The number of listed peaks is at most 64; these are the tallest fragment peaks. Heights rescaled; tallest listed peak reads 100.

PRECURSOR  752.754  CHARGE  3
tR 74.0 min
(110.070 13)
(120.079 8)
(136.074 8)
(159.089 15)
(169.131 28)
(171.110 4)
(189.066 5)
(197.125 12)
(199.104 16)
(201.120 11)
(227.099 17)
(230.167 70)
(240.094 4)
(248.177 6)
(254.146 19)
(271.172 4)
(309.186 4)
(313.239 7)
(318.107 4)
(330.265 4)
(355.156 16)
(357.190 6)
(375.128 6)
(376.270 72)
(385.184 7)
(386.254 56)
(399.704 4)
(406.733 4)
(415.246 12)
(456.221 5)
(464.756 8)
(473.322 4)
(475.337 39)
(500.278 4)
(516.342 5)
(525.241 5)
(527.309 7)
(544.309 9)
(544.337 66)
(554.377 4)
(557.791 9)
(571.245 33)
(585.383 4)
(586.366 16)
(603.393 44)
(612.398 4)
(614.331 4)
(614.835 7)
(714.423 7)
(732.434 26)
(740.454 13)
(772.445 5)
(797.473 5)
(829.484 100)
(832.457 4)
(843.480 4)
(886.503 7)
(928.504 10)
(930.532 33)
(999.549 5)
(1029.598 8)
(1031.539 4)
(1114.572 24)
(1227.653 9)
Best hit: WK[TMT6plex]PVGMADLVTPEQVK[TMT6plex]
Estimated confidence: near certain
Chemical formula: C98[13C]8H172N22[15N]2O27S
Protein's organism: Mus musculus
Neutral mass: 2255.240 Da
Matched peaks:
(110.070 13) <none>
(120.079 8) <none>
(136.074 8) <none>
(159.089 15) <immonium W>
(169.131 28) <internal PV-CO>
(171.110 4) <internal TP-CO>
(189.066 5) <internal GM>
(197.125 12) <internal PV>
(199.104 16) <internal TP>
(201.120 11) <internal VT>
(227.099 17) <internal PE>
(230.167 70) <intact tag>
(240.094 4) <none>
(248.177 6) <none>
(254.146 19) <internal PVG>
(271.172 4) <none>
(309.186 4) <none>
(313.239 7) <none>
(318.107 4) <internal MAD>
(330.265 4) <none>
(355.156 16) <internal PEQ>
(357.190 6) <none>
(375.128 6) <internal GMAD>
(376.270 72) <y1>
(385.184 7) <internal PVGM>
(386.254 56) <none>
(399.704 4) <none>
(406.733 4) <y5-NH3^2+>
(415.246 12) <y5^2+>
(456.221 5) <internal PVGMA>
(464.756 8) <b6^2+>
(473.322 4) <none>
(475.337 39) <y2>
(500.278 4) <b7^2+>
(516.342 5) <a2>
(525.241 5) <none>
(527.309 7) <b2-NH3>
(544.309 9) <none>
(544.337 66) <b2>
(554.377 4) <internal K[TMT6plex]PV>
(557.791 9) <b8^2+>
(571.245 33) <internal PVGMAD>
(585.383 4) <y3-H2O>
(586.366 16) <y3-NH3>
(603.393 44) <y3>
(612.398 4) <none>
(614.331 4) <b9^2+>
(614.835 7) <none>
(714.423 7) <y4-H2O>
(732.434 26) <y4>
(740.454 13) <b4>
(772.445 5) <none>
(797.473 5) <b5>
(829.484 100) <y5>
(832.457 4) <none>
(843.480 4) <none>
(886.503 7) <none>
(928.504 10) <none>
(930.532 33) <y6>
(999.549 5) <b7>
(1029.598 8) <y7>
(1031.539 4) <none>
(1114.572 24) <b8>
(1227.653 9) <b9>

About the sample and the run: Biological source: Mus musculus. Sample conditions: run type: fraction series; material: striatum; mixed conditions: vehicle + L-dopa and sitagliptin + L-dopa; fraction: fraction 09. The sample was digested using trypsin. Which instrument and fragmentation? Orbitrap Exploris 240 and HCD.